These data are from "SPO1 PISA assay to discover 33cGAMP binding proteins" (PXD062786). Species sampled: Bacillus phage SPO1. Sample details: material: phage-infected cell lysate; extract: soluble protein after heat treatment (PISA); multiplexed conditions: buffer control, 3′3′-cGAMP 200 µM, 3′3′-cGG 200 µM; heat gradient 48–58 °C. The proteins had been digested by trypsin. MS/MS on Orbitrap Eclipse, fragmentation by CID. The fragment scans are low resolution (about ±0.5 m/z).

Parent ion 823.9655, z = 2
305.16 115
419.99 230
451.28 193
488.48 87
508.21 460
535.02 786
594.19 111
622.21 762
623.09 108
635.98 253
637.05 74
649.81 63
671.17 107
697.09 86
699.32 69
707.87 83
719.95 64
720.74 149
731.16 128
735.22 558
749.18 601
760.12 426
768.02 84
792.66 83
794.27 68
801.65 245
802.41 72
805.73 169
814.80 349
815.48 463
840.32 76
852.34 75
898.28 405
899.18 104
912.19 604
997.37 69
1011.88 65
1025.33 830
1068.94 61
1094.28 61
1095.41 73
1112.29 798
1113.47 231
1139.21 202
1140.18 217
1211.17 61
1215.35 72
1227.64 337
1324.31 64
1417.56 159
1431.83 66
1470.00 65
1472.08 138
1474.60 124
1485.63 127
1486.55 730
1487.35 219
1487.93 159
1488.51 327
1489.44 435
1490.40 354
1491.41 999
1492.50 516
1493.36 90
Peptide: [+304.2071]-DDTLYINGK[+304.2071] [very high]
PTMs: a TMTpro tag on the N-terminus and a TMTpro tag on K9 | Calculated monoisotopic mass: 1645.9172 Da | Mass error: -0.5 ppm | Explained intensity: 50% | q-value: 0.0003 | Order taken from the database: none
Identified fragments:
- 419.99: b(1)
- 451.28: y(1)
- 508.21: y(2)
- 535.02: b(2)
- 622.21: y(3)
- 623.09: y(3) M+1
- 635.98: b(3)
- 637.05: b(3) M+1
- 731.16: b(4)-H2O
- 735.22: y(4)
- 749.18: b(4)
- 814.80: precursor-H2O^2+
- 898.28: y(5)
- 899.18: y(5) M+1
- 912.19: b(5)
- 997.37: a(6)
- 1025.33: b(6)
- 1094.28: y(7)-H2O
- 1095.41: y(7)-NH3
- 1112.29: y(7)
- 1113.47: y(7) M+1
- 1227.64: y(8)